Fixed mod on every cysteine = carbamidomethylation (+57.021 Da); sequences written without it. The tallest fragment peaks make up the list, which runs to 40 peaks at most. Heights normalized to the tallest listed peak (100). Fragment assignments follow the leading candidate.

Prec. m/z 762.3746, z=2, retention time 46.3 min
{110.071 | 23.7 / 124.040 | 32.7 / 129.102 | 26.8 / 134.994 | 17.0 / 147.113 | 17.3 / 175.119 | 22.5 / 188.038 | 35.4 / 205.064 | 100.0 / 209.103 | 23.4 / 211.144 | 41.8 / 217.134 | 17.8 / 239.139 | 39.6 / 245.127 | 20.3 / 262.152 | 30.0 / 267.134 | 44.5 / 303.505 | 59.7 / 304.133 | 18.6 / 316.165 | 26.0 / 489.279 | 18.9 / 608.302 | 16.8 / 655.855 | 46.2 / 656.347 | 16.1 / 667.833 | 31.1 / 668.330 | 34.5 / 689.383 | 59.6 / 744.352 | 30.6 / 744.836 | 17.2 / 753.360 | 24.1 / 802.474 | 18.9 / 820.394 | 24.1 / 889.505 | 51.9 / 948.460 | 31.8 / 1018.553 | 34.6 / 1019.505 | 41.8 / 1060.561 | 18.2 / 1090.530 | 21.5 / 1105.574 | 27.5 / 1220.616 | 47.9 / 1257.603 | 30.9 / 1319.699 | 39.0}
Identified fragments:
y1 +R: 175.119
y2 +S: 262.152
y4 +NI: 489.279
y7 +LSL: 802.474
y8 +S: 889.505
y9 +E: 1018.553
y10 +S: 1105.574
y11 +D: 1220.616
b2 +GM[+15.9949]: 205.064
b3 +V: 304.133
y2-NH3: 245.127
parent-H2O(2+): 753.360
Possible peptides:
#1 GM[+15.9949]VDSESLSLNISR	99%
Chemical formula: C61H106N18O25S
Precursor mass error: +3.2 ppm
Bonds covered: 9 of 13
Protein match: Chaperone protein HtpG (htpG, A0ABT6TJ15)
Residues: 328-341

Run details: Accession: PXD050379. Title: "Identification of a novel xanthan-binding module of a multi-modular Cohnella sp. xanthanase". Material from Cohnella sp. was analysed. Sample details: strain: 56 VKM B-36720; genome: JAZDQE000000000; material: culture supernatant (secretome); extract: in-gel tryptic digest. Protease for the digest: trypsin. Run on Q Exactive HF, fragmented with HCD.